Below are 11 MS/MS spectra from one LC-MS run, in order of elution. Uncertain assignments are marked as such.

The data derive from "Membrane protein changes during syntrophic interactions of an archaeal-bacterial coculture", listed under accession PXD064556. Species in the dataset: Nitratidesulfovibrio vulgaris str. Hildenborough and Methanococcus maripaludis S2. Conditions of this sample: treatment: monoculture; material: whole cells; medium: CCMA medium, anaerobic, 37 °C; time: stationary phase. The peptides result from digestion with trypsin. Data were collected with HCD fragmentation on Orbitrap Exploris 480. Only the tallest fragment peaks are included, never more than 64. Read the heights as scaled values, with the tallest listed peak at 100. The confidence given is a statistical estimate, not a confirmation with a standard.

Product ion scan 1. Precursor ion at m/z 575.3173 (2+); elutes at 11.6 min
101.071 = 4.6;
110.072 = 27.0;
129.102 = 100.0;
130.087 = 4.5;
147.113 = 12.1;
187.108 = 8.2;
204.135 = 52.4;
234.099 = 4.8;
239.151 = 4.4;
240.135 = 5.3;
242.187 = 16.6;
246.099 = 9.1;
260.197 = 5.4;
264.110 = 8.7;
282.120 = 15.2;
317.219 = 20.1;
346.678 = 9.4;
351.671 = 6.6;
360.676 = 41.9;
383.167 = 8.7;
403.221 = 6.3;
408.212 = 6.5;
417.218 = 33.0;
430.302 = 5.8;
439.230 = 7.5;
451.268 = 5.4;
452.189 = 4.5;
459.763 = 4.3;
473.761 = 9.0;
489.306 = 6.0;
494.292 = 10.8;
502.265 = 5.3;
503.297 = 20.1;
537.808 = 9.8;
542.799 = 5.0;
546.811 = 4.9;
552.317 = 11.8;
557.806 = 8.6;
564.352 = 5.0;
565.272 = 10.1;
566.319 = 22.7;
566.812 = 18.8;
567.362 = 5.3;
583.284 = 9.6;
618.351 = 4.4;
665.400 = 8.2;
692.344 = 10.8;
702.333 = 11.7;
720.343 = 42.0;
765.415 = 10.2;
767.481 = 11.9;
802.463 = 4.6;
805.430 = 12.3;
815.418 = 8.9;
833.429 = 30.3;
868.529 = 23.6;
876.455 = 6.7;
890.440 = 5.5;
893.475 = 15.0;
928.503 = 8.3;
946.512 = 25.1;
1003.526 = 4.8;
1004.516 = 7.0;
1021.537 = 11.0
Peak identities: none
Peptide: unassigned

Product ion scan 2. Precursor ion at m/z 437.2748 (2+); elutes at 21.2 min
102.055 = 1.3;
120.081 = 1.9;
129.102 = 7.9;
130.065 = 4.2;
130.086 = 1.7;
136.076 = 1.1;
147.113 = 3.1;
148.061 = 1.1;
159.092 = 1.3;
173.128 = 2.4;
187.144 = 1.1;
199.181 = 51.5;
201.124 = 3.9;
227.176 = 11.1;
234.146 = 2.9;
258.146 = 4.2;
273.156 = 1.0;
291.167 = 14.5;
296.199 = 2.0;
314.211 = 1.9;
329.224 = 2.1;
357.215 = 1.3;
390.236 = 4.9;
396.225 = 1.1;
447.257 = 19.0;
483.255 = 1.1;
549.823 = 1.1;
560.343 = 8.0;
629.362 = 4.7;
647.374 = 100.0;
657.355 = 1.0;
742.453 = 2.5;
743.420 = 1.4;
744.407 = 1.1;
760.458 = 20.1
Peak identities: 147.113 [y1]; 234.146 [y2]; 291.167 [y3]; 390.236 [y4]; 447.257 [y5]; 560.343 [y6]; 647.374 [y7]; 760.458 [y8]; 227.176 [b2]; 314.211 [b3]; 129.102 [y1-H2O]; 130.086 [y1-NH3]; 273.156 [y3-H2O]; 629.362 [y7-H2O]; 742.453 [y8-H2O]; 296.199 [b3-H2O]; 199.181 [a2]; 173.128 [internal IS-CO]; 201.124 [internal IS]; 258.146 [internal SLG]; 357.215 [internal SLGV]
Peptide: IISLGVGSK, 99%
Modifications: none | Elemental formula: C39H72N10O12 | Error: +2.2 ppm | Bond coverage: 8 of 8

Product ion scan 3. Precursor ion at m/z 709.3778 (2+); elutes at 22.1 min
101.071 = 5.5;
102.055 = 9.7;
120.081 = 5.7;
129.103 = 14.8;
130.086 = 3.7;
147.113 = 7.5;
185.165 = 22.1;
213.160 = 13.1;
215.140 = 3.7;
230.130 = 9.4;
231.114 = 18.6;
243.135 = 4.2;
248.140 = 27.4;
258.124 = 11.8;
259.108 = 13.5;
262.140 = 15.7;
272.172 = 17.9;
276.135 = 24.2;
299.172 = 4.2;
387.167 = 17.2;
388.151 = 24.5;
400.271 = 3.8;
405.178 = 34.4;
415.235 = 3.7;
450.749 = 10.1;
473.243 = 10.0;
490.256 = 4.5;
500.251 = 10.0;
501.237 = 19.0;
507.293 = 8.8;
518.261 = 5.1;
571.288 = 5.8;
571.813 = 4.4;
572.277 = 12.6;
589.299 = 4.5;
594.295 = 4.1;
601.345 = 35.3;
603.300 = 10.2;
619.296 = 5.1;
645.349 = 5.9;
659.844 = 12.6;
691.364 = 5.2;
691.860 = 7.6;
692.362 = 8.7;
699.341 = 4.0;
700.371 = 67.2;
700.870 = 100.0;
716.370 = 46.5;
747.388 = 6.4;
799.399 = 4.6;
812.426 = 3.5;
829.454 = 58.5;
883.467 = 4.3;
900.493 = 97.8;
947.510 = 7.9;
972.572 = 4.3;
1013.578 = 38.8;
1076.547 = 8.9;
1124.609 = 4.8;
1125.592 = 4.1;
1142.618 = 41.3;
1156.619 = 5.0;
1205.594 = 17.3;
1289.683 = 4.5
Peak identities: 147.113 [y1]; 262.140 [y2]; 490.256 [y4]; 619.296 [y5]; 747.388 [y6]; 947.510 [y8]; 1076.547 [y9]; 1205.594 [y10]; 603.300 [y10++]; 659.844 [y11++]; 213.160 [b2]; 1156.619 [b10]; 129.103 [y1-H2O]; 130.086 [y1-NH3]; 594.295 [y10-H2O++]; 185.165 [a2]; 700.371 [precursor-H2O++]; 700.870 [precursor-NH3++]; 102.055 [imm. E]
Peptide: VLEESLKELDDK, 98%
Modifications: none | Elemental formula: C61H104N14O24 | Error: +4.4 ppm | Bond coverage: 9 of 11
Probably mixed in: QFEIALDSNKPR (2+, m/z 709.38): 272.172 [y2]; 276.135 [b2]; 400.271 [y3]; 405.178 [b3]; 518.261 [b4]; 589.299 [b5]; 601.345 [y5]; 716.370 [y6]; 829.454 [y7]; 900.493 [y8]; 1013.578 [y9]; 1142.618 [y10]; 1289.683 [y11]

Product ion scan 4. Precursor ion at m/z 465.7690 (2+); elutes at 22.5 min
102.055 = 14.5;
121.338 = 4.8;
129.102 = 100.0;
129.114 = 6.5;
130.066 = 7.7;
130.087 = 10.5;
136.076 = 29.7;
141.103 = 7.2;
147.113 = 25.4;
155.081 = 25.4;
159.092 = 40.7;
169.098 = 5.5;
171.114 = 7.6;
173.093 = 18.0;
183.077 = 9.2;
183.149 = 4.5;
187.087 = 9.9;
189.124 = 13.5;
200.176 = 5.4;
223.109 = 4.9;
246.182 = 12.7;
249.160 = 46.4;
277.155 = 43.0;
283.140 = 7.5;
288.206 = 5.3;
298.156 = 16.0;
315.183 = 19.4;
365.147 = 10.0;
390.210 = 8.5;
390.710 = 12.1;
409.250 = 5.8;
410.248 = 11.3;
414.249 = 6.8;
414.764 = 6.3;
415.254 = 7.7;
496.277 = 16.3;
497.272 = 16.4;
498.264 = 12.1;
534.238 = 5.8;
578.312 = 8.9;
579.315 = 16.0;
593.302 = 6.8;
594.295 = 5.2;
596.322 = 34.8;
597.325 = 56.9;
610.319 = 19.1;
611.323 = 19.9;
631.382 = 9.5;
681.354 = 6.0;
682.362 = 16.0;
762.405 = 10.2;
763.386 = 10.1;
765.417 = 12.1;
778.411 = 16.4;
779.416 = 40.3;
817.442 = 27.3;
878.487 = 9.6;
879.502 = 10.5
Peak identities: none
Peptide: no reliable match

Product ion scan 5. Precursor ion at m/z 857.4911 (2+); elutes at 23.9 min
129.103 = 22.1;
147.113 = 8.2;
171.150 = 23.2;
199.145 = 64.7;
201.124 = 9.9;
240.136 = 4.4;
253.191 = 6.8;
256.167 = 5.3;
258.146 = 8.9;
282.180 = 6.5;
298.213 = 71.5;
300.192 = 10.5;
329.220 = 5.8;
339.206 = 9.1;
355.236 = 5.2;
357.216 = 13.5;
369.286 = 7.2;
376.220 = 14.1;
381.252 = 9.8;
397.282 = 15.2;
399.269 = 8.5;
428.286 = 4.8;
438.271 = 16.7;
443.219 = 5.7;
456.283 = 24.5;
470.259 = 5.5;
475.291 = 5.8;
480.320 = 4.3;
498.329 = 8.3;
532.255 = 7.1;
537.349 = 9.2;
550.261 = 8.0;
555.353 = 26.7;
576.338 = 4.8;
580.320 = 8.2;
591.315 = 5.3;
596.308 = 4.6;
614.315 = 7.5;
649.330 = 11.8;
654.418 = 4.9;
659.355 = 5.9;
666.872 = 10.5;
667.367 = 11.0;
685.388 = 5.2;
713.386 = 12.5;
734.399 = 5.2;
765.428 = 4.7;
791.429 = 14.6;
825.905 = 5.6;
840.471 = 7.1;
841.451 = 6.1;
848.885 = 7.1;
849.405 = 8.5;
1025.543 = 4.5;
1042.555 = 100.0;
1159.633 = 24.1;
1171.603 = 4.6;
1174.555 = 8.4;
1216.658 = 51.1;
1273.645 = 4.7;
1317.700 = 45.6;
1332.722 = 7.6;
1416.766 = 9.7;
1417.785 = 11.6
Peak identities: none
Peptide: no confident match

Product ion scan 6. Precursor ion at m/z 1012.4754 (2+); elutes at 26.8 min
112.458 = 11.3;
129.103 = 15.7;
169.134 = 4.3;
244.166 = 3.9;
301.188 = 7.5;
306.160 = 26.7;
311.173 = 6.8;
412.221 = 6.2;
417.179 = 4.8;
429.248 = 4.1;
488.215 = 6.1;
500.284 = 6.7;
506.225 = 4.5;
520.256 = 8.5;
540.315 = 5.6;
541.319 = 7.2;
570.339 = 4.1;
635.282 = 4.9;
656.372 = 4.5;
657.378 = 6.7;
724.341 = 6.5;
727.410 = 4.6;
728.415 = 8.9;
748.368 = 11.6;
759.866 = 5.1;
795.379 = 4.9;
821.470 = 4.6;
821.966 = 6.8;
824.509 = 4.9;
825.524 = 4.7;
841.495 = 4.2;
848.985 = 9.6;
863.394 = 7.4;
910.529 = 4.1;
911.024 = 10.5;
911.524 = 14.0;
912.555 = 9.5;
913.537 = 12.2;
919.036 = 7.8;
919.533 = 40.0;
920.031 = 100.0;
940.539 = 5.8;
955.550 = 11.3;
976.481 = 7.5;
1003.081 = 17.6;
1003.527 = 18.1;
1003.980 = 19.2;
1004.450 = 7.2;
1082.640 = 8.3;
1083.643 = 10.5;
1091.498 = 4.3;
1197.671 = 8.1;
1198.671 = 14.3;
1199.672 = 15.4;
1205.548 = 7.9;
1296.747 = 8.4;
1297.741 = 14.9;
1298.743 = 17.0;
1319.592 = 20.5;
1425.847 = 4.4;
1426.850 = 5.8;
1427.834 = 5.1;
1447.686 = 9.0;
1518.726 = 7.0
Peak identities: 306.160 [y2]; 520.256 [y4]; 635.282 [y5]; 748.368 [y6]; 863.394 [y7]; 976.481 [y8]; 1091.498 [y9]; 1205.548 [y10]; 1319.592 [y11]; 1447.686 [y12]; 724.341 [y12++]; 1518.726 [y13]; 759.866 [y13++]; 795.379 [y14++]; 506.225 [b5]; 417.179 [b4-H2O]; 488.215 [b5-H2O]
Peptide: EASFAAKNNDIDLDVDMR, 90%; else EASFAAKNDNIDLDVDMR, 5%
More than one peptide fits the precursor and some of the fragments.
Modifications: none | Elemental formula: C84H134N24O32S | Error: +2.3 ppm | Bond coverage: 12 of 17

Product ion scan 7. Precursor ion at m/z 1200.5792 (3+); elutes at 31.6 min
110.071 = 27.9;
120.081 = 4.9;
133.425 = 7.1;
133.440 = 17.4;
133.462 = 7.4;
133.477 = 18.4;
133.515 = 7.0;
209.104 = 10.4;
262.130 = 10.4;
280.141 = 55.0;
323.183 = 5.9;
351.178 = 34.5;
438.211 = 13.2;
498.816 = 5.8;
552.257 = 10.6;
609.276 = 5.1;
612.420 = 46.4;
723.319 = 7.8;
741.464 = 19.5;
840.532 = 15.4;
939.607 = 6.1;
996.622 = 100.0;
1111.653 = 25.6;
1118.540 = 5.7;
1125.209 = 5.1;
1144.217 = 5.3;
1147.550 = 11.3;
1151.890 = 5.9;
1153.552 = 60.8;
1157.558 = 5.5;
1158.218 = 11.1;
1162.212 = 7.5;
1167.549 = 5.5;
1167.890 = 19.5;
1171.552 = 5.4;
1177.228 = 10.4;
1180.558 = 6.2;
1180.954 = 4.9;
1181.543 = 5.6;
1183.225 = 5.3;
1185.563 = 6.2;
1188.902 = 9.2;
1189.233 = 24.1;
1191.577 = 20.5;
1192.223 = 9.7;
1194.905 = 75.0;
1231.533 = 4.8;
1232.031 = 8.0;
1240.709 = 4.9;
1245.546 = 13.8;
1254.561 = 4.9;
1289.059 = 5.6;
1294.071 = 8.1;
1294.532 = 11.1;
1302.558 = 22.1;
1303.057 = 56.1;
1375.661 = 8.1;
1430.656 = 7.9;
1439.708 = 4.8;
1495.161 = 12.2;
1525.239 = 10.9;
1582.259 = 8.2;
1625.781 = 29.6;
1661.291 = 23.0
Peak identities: none
Peptide: unknown

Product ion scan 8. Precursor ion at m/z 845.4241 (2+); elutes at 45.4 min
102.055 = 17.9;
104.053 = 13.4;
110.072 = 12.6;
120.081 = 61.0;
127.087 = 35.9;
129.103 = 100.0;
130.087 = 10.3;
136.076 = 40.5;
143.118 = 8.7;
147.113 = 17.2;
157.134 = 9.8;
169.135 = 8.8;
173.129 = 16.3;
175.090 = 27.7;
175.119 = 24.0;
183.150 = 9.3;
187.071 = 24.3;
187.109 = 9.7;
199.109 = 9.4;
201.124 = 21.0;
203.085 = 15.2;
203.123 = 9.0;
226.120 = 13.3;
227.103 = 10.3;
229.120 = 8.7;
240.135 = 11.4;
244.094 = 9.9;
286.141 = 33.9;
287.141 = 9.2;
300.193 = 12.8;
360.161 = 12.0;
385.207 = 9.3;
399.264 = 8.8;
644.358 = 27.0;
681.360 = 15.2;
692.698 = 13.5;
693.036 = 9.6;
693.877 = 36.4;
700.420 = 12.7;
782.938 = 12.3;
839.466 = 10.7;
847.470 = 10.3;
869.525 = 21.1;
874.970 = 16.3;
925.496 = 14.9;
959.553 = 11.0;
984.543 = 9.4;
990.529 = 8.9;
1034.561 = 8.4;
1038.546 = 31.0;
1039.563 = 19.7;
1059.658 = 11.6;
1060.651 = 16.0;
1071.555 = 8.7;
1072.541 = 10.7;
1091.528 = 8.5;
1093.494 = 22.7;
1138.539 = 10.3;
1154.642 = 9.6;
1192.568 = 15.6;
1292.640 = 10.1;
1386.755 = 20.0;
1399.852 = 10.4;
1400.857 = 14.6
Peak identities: none
Peptide: none found

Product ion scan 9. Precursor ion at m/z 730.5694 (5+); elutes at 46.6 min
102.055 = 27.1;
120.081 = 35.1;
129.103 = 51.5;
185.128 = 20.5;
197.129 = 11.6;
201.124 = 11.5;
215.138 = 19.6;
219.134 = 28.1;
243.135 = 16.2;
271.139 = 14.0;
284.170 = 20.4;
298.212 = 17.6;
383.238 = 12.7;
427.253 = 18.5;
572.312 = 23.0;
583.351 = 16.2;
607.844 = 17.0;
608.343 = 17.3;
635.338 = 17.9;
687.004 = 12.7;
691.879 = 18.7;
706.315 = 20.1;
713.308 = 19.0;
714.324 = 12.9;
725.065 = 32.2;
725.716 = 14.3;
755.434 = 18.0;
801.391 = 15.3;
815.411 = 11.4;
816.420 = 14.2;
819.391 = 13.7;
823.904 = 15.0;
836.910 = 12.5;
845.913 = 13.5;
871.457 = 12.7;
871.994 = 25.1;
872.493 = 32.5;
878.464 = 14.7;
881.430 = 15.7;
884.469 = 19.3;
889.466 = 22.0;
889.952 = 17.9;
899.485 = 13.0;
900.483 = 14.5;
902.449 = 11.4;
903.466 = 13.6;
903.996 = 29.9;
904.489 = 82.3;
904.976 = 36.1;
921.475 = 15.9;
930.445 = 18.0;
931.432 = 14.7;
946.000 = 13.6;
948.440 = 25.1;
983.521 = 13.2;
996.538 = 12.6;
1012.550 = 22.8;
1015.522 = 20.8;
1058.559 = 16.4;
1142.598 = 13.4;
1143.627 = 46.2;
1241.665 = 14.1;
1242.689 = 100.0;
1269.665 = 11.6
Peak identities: none
Peptide: no peptide assigned

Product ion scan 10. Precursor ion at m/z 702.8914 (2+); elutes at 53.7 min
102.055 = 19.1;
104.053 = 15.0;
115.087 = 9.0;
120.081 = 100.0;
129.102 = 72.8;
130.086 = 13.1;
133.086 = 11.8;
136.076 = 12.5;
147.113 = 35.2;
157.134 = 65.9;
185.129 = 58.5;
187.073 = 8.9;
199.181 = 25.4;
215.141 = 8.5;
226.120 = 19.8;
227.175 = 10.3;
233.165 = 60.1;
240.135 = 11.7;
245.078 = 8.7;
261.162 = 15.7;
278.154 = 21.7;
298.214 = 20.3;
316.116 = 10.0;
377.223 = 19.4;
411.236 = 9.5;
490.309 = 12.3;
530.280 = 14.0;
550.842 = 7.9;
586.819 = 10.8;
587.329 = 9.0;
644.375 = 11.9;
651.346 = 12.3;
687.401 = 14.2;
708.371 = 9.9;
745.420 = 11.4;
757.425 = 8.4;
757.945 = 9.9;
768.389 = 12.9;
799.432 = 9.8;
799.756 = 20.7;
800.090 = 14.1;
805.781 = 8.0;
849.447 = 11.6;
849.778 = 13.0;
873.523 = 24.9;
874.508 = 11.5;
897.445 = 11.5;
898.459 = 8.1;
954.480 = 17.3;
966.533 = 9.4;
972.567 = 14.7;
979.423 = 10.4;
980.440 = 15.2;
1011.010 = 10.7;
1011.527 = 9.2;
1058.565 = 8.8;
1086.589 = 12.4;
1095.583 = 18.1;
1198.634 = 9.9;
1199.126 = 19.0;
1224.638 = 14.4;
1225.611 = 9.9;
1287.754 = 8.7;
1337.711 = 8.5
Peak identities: none
Peptide: no reliable match
Part of the spectrum fits: LAILPQGKDLEKYLEEFDTLIVMK (4+, m/z 702.39): 147.113 [y1]; 185.129 [b2]; 278.154 [y2]; 298.214 [b3]; 377.223 [y3]; 490.309 [y4]; 966.533 [y8]; 1095.583 [y9]; 1337.711 [y11]

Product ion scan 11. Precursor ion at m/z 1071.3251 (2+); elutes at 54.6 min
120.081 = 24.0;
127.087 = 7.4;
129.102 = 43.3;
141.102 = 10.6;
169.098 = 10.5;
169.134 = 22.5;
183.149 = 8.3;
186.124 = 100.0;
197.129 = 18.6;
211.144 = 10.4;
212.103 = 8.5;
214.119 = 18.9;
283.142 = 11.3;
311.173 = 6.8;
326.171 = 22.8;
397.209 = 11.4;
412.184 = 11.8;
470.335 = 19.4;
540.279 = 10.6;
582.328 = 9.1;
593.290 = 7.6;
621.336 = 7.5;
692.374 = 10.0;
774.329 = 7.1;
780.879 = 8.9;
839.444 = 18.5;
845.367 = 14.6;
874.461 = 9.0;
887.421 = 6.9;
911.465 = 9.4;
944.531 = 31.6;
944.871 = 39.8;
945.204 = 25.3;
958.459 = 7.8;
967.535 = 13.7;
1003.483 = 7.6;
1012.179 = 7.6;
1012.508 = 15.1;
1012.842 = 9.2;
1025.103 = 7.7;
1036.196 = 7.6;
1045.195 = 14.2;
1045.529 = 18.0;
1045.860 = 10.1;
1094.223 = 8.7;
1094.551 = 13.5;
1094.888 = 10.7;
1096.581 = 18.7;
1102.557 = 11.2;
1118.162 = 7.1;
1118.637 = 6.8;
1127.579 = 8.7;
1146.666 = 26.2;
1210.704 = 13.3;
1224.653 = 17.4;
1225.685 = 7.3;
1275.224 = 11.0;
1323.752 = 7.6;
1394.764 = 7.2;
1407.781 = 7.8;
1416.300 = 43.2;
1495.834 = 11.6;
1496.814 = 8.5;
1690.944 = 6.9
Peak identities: none
Peptide: none found